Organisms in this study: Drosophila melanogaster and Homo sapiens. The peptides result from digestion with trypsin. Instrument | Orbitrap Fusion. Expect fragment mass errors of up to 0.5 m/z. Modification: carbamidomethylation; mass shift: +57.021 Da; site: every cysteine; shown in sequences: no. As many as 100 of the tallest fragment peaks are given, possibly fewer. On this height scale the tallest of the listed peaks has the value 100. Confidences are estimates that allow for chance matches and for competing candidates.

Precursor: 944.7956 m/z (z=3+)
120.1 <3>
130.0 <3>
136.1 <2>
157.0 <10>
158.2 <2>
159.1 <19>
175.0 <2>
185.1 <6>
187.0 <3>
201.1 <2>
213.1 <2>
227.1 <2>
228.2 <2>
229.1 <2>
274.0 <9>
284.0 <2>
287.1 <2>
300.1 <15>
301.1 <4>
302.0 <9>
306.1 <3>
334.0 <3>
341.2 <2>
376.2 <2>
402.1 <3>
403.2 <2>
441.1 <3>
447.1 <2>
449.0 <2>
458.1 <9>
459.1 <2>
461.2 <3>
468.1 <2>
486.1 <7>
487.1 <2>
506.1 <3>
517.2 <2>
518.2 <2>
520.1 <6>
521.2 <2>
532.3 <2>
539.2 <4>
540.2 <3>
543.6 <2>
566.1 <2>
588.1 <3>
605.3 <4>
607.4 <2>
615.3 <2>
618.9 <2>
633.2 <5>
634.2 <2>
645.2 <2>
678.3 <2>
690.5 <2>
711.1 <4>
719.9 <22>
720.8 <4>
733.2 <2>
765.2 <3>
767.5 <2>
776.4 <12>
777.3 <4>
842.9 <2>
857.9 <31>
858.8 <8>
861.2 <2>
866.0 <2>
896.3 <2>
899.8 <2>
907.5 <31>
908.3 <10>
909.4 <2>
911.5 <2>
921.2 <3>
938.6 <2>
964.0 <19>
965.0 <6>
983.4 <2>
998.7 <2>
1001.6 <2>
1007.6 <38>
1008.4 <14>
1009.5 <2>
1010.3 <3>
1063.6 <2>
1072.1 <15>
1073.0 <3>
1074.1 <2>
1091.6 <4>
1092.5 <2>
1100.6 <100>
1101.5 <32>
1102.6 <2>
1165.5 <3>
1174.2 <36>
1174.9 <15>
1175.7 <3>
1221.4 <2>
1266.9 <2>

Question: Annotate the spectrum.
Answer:
y1 175.0
y4 539.2
y6 765.2
y7^2 461.2
y11^2 719.9
y12^2 776.4
y13^2 857.9
y14^2 907.5
y15^2 964.0
y16^2 1007.6
y17^2 1072.1
y18^2 1100.6
y19^2 1174.2
b2 185.1
b3 300.1
b4 486.1
b5 633.2
b4-H2O 468.1
b5-H2O 615.3
a4 458.1
a2 or y1-H2O 157.0
F immonium 120.1
W immonium 159.1
b4 M+1 487.1
b5 M+1 634.2

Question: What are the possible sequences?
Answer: ALDWFGESLVYLPQYERPEYNSR (firm, 99%)